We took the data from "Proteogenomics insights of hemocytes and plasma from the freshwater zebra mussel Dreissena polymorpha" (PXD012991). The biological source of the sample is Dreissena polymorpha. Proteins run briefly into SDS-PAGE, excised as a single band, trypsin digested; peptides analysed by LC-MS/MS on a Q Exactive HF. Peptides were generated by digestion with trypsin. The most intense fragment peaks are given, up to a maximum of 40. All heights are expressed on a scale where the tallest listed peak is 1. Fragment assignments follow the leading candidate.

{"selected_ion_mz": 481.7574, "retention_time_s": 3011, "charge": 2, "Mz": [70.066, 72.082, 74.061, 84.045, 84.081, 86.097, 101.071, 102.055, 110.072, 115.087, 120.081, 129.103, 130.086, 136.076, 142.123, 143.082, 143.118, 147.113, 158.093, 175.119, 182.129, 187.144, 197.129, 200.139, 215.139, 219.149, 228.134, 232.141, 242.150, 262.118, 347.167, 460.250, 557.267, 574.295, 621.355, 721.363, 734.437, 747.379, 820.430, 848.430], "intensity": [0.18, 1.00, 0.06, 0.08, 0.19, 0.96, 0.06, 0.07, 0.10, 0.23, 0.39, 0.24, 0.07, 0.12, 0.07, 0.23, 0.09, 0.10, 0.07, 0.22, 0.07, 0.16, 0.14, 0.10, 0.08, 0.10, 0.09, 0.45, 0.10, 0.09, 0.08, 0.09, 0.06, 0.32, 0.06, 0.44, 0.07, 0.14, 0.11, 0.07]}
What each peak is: 175.119 y1 +R, 232.141 y2 +G, 347.167 y3 +D, 460.250 y4 +L, 574.295 y5 +N, 721.363 y6 +F, 820.430 y7 +V, 143.082 b2 +AA, 242.150 b3 +V, 158.093 y1-NH3, 557.267 y5-NH3, 115.087 a2, 200.139 internal NL-CO, 228.134 internal NL, 262.118 internal FN, 72.082 imm. V, 86.097 imm. L/I, 120.081 imm. F
Rank 1: AAVFNLDGR (99%)
Modified residues: none
Elemental formula: C42H67N13O13
Calculated mass: 961.4981 Da
Precursor mass error: +2.2 ppm
Intensity explained: 68%
Source protein: Reelin (DPMN_004902, A0A9D4RW06)
Location: 860-868
Precursor neutral mass: 961.500 Da